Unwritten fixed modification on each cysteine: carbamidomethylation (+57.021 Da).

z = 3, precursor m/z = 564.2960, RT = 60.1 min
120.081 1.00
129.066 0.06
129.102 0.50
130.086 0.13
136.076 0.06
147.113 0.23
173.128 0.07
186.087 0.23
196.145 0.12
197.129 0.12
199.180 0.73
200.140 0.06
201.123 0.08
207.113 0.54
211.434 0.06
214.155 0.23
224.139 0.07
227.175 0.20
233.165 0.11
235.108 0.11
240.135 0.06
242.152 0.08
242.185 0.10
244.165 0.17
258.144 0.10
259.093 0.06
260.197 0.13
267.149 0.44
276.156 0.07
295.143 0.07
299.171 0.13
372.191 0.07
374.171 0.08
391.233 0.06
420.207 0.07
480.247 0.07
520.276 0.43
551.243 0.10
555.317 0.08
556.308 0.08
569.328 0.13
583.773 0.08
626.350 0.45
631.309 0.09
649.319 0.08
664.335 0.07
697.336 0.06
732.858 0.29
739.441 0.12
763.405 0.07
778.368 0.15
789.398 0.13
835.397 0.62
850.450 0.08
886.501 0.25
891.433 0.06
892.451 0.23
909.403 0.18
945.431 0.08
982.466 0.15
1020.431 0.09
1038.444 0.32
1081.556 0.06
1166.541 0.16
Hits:
* LLANLKEMEEPFEK, probability 99%
Mods: none
Chemical formula: C76H123N17O24S
Mass error: +0.8 ppm
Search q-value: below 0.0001
Source protein: Adenylosuccinate lyase (Adsl, P54822)
Measured neutral mass: 1689.866 Da
Stretches of unproven order: N4-L5, P11-F12
Labelled peaks:
  120.08 immonium F
  129.10 y1-H2O
  130.09 y1-NH3
  147.11 y1
  186.09 internal-AN
  199.18 a2
  227.18 b2
  242.19 internal-LK
  258.14 y2-H2O
  259.09 internal-EE
  276.16 y2
  299.17 internal-LAN
  374.17 internal-EPF
  520.28 y4
  583.77 y9^2+
  631.31 y5-H2O
  649.32 y5
  697.34 y11^2+
  732.86 y12^2+
  778.37 y6
  789.40 y13^2+
  909.40 y7
  1020.43 y8-H2O
  1038.44 y8
  1166.54 y9
Another precursor seems to contribute: FFGNLMDASK, charge 2, m/z 565.27; its peaks: b2 295.14, y4 420.21, y6 664.34, y8 835.40, y9 982.47

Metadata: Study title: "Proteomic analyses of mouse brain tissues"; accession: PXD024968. Derived from Mus musculus. Proteins were subjected to digestion with trypsin. The instrument in this experiment was Q Exactive HF; ions were fragmented by HCD.